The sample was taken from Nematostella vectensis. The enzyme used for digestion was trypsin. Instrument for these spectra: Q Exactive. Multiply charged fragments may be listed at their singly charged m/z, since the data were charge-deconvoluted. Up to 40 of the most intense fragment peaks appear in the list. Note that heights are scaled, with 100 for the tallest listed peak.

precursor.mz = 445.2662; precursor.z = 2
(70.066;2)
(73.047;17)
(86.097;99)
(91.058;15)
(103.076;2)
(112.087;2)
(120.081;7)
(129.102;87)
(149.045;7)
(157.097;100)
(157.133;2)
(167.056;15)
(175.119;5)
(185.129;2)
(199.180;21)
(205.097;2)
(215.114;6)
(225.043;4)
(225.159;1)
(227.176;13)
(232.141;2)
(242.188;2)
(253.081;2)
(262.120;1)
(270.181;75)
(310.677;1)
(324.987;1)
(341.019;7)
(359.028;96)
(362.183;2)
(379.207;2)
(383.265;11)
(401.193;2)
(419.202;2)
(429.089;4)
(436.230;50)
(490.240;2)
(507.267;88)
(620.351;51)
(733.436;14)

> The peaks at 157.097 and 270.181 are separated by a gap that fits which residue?
A residue mass of 113.084, that of leucine or isoleucine (L/I), matches the observed gap of 113.084.

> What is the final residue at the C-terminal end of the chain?
R, that is, arginine.

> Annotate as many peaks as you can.
175.12 (y1 +R), 232.14 (y2 +G), 379.21 (y3 +F), 436.23 (y4 +G), 507.27 (y5 +A), 620.35 (y6 +I), 310.68 (y6++), 733.44 (y7 +L), 157.10 (b1 +[Carbamyl]-I), 270.18 (b2 +L), 383.27 (b3 +I), 215.11 (y2-NH3), 362.18 (y3-NH3), 419.20 (y4-NH3), 490.24 (y5-NH3), 129.10 (a1), 242.19 (a2), 157.13 (internal IA-CO), 185.13 (internal IA), 199.18 (internal LI-CO), 205.10 (internal GF), 227.18 (internal LI), 262.12 (internal GFG), 86.10 (Imm-L/I), 112.09 (Imm-R-NH3), 120.08 (Imm-F)

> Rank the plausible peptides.
[Carbamyl]-ILIAGFGR
Probability: 0.90

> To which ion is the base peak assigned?
At m/z 157.097: b1, corresponding to the first residue (I), charge 1+.

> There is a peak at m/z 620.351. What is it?
The peak at m/z 620.351 comes from y6, that is, the last 6 residues (IAGFGR), charge 1+.

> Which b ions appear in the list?
b1, b2 and b3.

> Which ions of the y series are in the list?
y1, y2, y3, y4, y5, y6 and y7.